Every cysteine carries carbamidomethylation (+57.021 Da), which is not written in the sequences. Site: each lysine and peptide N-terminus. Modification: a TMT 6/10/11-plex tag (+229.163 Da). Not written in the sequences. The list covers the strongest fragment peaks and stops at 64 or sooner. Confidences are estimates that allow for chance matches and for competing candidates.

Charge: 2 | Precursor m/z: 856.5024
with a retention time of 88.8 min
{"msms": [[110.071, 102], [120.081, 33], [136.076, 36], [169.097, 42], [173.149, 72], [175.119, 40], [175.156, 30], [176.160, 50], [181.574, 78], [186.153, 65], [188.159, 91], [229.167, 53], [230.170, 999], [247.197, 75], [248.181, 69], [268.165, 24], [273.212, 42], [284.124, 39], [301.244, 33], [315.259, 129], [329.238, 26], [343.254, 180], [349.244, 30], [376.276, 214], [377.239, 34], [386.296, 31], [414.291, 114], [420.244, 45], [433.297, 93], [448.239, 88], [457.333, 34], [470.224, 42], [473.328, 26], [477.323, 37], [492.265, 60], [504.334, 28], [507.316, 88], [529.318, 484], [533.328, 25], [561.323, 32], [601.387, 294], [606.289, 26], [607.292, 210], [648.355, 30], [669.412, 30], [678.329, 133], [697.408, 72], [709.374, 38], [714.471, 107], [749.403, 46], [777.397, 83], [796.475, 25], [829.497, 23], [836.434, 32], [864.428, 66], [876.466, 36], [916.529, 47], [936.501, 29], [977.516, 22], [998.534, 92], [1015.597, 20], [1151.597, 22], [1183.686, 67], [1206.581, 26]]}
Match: LADPAVSDLPAGK
Probability: 0.99
Modified residues: only the fixed ones
Molecular formula: C71[13C]8H132N16[15N]2O23
Calculated mass: 1710.9922 Da
Backbone bonds with an ion: 11 of 12
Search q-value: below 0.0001
Stretches of unproven order: P4-A5
Ion assignments:
376.276  y1 +K
433.297  y2 +G
504.334  y3 +A
601.387  y4 +P
714.471  y5 +L
829.497  y6 +D
916.529  y7 +S
1015.597  y8 +V
1183.686  y10 +PA
343.254  b1 +L
414.291  b2 +A
529.318  b3 +D
697.408  b5 +PA
796.475  b6 +V
998.534  b8 +SD
315.259  a1
386.296  a2
669.412  a5
268.165  PAV internal
284.124  ADP internal
470.224  PAVSD internal
230.170  whole tag
Probably mixed in: FDDAVVQSDMK, charge 2, m/z 856.95; its peaks: b2 492.265, y2 507.316, b3 607.292, b4 678.329, y4 709.374, b5 777.397, b6 876.466, y6 936.501, b9 1206.581

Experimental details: The sample was sourced from Mus musculus. Hippocampus lysis, trypsin digestion, TMT 10-plex labelling, pooling, C18 cleanup, sequential TiO2/Fe-NTA phosphoenrichment (flow-through for total proteome), high-pH reversed-phase fractionation; DDA on Orbitrap Eclipse with HCD MS2 or SPS MS3. Sample details: strain: C57BL/6J background; material: hippocampus; time: postnatal day 20; extract: total proteome (phospho-enrichment flow-through), high-pH reversed-phase fraction; tmt mix: 5 control and 5 Ndr1/2 double knockout hippocampi; fraction: high-pH fraction 4. Digestion of the proteins employed trypsin. Spectra from Orbitrap Eclipse, fragmentation method HCD.